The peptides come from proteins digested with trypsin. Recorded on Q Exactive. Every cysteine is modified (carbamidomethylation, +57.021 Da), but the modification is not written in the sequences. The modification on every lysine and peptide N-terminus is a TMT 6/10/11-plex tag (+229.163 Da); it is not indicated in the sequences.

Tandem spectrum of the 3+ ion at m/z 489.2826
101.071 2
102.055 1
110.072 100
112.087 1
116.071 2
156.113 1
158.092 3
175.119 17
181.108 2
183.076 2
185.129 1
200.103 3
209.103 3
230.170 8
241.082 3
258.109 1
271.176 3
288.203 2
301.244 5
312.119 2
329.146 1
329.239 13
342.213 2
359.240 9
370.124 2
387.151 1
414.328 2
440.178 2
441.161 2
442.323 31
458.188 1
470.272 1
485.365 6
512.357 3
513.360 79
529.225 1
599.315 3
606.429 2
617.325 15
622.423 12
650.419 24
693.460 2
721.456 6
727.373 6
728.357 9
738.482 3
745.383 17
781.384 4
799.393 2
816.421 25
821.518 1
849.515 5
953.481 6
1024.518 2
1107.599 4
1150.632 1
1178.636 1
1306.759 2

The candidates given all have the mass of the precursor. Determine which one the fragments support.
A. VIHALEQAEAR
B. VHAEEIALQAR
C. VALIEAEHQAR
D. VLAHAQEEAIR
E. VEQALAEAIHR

Answer: D, VLAHAQEEAIR.

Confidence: 99%
Annotation: 101.071 imm(Q), 102.055 imm(E), 110.072 imm(H), 112.087 imm(R-NH3), 158.092 y1-NH3, 175.119 y1, 181.108 AH-CO internal, 185.129 LA internal, 200.103 AQ internal, 209.103 AH internal, 230.170 cleaved tag, 258.109 QE internal, 271.176 y2-NH3, 288.203 y2, 301.244 a1, 329.146 AQE internal, 329.239 b1, 342.213 y3-NH3, 359.240 y3, 387.151 QEE internal, 414.328 a2, 442.323 b2, 458.188 AQEE internal, 470.272 y4-H2O, 485.365 a3, 513.360 b3, 599.315 y5-H2O, 617.325 y5, 622.423 a4, 650.419 b4, 693.460 a5, 721.456 b5, 727.373 y6-H2O, 728.357 y6-NH3, 745.383 y6, 799.393 y7-NH3, 816.421 y7, 821.518 a6, 849.515 b6, 953.481 y8, 1024.518 y9, 1107.599 b8, 1178.636 b9